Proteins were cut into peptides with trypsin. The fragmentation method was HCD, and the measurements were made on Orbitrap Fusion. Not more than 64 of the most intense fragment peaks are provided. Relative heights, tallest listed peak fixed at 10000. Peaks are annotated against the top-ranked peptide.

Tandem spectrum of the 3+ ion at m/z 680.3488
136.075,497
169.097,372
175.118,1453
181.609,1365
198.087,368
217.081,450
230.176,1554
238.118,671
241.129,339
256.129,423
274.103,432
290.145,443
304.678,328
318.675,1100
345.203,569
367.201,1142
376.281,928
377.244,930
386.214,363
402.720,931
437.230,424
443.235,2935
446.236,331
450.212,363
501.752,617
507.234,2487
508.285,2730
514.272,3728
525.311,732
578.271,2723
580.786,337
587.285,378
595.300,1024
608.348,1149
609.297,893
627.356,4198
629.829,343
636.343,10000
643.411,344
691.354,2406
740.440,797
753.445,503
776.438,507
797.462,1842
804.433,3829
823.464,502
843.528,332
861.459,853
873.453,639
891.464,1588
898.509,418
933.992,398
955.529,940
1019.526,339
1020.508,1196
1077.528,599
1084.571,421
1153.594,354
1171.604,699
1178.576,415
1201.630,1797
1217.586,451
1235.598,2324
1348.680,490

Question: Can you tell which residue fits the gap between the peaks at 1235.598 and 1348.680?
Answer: Here the gap is 113.082, a match for leucine or isoleucine (L/I) with its residue mass of 113.084.

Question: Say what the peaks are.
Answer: 169.097 is PA internal, 175.118 is y1, 217.081 is SE internal, 238.118 is PAS-H2O internal, 256.129 is PAS internal, 274.103 is SEG internal, 377.244 is b1, 386.214 is y4-CH4SO, 402.720 is y8++, 443.235 is y5-CH4SO, 450.212 is y4, 501.752 is y11-NH3++, 507.234 is y5, 508.285 is b2, 514.272 is y6-CH4SO, 578.271 is y6, 608.348 is a3, 609.297 is y13-H2O++, 627.356 is y7-CH4SO, 636.343 is b3, 691.354 is y7, 740.440 is y8-CH4SO, 776.438 is a5, 797.462 is y9-CH4SO, 804.433 is b5, 861.459 is y9, 873.453 is b6-H2O, 891.464 is b6, 898.509 is y10-CH4SO, 955.529 is y11-CH4SO, 1019.526 is y11, 1020.508 is b7, 1077.528 is b8, 1084.571 is y12-CH4SO, 1171.604 is y13-CH4SO, 1178.576 is b9, 1217.586 is b10-H2O, 1235.598 is b10, 1348.680 is b11

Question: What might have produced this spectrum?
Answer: (tmt)-FMQPASEGTGIIAGGAM(ox)R
Est. probability: 99%

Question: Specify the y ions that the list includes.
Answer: y1, y4, y5, y6, y7, y8, y9 and y11.